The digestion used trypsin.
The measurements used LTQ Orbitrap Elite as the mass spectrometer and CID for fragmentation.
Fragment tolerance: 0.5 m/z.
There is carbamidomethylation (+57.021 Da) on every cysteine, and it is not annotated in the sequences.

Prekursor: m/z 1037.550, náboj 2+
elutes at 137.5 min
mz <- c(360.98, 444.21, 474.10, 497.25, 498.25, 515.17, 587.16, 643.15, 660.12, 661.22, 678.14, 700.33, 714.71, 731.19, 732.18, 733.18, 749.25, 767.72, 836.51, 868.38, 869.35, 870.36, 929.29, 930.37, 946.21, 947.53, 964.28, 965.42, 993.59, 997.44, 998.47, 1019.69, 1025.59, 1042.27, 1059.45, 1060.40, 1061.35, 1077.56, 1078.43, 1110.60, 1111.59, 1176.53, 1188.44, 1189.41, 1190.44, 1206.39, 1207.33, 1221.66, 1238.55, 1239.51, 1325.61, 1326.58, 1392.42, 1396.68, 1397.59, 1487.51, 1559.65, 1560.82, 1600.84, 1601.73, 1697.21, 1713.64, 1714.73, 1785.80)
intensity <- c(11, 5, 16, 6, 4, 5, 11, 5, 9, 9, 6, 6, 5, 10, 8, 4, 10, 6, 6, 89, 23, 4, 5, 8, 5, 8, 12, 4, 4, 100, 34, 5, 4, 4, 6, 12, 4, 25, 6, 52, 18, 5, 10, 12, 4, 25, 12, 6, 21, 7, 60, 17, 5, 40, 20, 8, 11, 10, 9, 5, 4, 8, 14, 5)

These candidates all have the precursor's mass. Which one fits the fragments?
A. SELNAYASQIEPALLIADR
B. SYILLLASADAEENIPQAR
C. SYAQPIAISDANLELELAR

Answer: A
Counting the matched b and y ions gives 24 for A, 1 for B and 4 for C.

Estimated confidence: confident
Labelled peaks: 360.98 -> y3; 444.21 -> b4; 474.10 -> y4; 515.17 -> b5; 587.16 -> y5; 660.12 -> b6-H2O; 678.14 -> b6; 700.33 -> y6; 731.19 -> b7-H2O; 749.25 -> b7; 868.38 -> y8; 869.35 -> y8 M+1; 929.29 -> y17++; 946.21 -> b9-H2O; 964.28 -> b9; 965.42 -> b9 M+1; 997.44 -> y9; 998.47 -> y9 M+1; 1059.45 -> b10-H2O; 1060.40 -> b10-NH3; 1061.35 -> b10-NH3 M+1; 1077.56 -> b10; 1078.43 -> b10 M+1; 1110.60 -> y10; 1111.59 -> y10 M+1; 1188.44 -> b11-H2O; 1189.41 -> b11-NH3; 1190.44 -> b11-NH3 M+1; 1206.39 -> b11; 1207.33 -> b11 M+1; 1221.66 -> y11-NH3; 1238.55 -> y11; 1239.51 -> y11 M+1; 1325.61 -> y12; 1326.58 -> y12 M+1; 1396.68 -> y13; 1397.59 -> y13 M+1; 1487.51 -> b14; 1559.65 -> y14; 1560.82 -> y14 M+1; 1600.84 -> b15; 1601.73 -> b15 M+1; 1713.64 -> b16